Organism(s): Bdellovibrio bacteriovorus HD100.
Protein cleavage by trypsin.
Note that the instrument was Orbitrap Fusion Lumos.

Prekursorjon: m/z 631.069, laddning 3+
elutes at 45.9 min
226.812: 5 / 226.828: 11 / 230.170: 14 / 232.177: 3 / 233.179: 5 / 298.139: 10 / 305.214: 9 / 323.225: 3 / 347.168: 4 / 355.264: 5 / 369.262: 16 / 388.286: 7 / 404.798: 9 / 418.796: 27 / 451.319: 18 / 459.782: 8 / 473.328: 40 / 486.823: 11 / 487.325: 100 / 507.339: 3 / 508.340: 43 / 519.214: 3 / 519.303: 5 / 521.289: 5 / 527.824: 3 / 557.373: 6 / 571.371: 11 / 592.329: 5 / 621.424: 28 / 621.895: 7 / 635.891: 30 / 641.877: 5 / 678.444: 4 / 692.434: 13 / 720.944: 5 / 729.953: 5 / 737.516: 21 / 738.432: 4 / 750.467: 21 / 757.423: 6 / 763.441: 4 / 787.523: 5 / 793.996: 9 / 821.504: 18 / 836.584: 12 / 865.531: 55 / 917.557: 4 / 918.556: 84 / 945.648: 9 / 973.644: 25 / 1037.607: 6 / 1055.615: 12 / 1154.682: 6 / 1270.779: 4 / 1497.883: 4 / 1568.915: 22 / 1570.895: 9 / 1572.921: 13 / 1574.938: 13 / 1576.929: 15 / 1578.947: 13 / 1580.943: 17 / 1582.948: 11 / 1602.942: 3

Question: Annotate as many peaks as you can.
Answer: 298.14: internal PAE | 305.21: whole tag | 369.26: b_1²⁺ | 418.80: b_2²⁺ | 451.32: y_1 | 459.78: y_6²⁺ | 487.33: b_3²⁺ | 508.34: y_2 | 519.30: y_7-H2O²⁺ | 571.37: b_5²⁺ | 621.42: y_3 | 635.89: b_6²⁺ | 692.43: b_7²⁺ | 720.94: b_8²⁺ | 737.52: b_1 | 750.47: y_4 | 821.50: y_5 | 836.58: b_2 | 918.56: y_6 | 945.65: a_3 | 973.64: b_3 | 1037.61: y_7-H2O | 1055.62: y_7 | 1154.68: y_8 | 1270.78: b_6

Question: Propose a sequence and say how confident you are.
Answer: [TMTpro]-K[TMTpro]VHPAELGK[TMTpro] - 99%

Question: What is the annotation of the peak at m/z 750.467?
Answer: The ion y_4 accounts for m/z 750.467: the last 4 residues (ELGK), charge 1+.

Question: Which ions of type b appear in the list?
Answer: b1, b2, b3, b5, b6, b7 and b8.

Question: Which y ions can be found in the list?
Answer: y1, y2, y3, y4, y5, y6, y7 and y8.

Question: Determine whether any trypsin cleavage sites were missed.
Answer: 1, on the C-terminal side of K1.